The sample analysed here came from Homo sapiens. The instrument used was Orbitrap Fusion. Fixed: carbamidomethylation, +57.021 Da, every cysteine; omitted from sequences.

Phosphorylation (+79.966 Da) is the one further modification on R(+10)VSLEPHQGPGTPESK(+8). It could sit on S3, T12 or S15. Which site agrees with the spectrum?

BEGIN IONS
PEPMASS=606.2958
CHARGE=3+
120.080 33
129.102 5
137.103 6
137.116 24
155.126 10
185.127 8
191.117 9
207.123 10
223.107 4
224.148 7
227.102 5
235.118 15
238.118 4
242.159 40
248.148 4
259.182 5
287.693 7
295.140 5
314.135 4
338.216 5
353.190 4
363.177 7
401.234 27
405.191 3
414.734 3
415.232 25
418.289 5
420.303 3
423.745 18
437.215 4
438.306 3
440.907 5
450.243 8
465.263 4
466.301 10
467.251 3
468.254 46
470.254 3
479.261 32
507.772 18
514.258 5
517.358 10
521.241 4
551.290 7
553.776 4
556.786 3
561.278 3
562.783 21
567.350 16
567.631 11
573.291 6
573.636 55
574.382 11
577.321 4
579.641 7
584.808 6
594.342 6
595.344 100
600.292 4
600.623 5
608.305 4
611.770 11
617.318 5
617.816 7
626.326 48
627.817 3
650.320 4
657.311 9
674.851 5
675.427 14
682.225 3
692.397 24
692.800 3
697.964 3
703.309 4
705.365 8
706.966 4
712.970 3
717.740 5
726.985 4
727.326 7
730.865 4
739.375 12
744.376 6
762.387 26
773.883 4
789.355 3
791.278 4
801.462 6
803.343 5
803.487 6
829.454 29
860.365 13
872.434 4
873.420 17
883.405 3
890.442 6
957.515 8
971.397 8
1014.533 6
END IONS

A modification at T12 accounts for y(2) at 242.159 and y(4) at 468.254, whereas one at S15 does not. What is seen for b(8)++ at 479.261, b(5) at 595.344 and b(7) at 829.454 fits T12 and does not fit S3. Answer: T12 (R(+10)VSLEPHQGPGT(ph)PESK(+8)).

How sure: very high, 99%
Peak annotations: 137.116: y(1)-H2O, 155.126: y(1), 207.123: internal PH-CO, 224.148: y(2)-H2O, 227.102: internal EP, 235.118: internal PH, 242.159: y(2), 314.135: internal PES, 353.190: y(3)-H2O, 363.177: internal PHQ, 415.232: b(7)++, 438.306: a(4), 450.243: y(4)-H2O, 466.301: b(4), 468.254: y(4), 470.254: b(8)-H2O++, 479.261: b(8)++, 507.772: b(9)++, 514.258: y(10)-H3PO4++, 551.290: y(5)-H3PO4, 562.783: y(11)-H3PO4++, 567.350: a(5), 573.636: parent-H3PO4+++, 584.808: b(11)++, 595.344: b(5), 600.292: parent-H2O+++, 600.623: parent-NH3+++, 611.770: y(11)++, 626.326: b(12)-H3PO4++, 674.851: b(13)-H3PO4++, 692.397: b(6), 705.365: y(7)-H3PO4, 739.375: b(14)-H3PO4++, 762.387: y(8)-H3PO4, 801.462: a(7), 803.343: y(7), 829.454: b(7), 860.365: y(8), 890.442: y(9)-H3PO4, 957.515: b(8), 971.397: y(9)-NH3, 1014.533: b(9)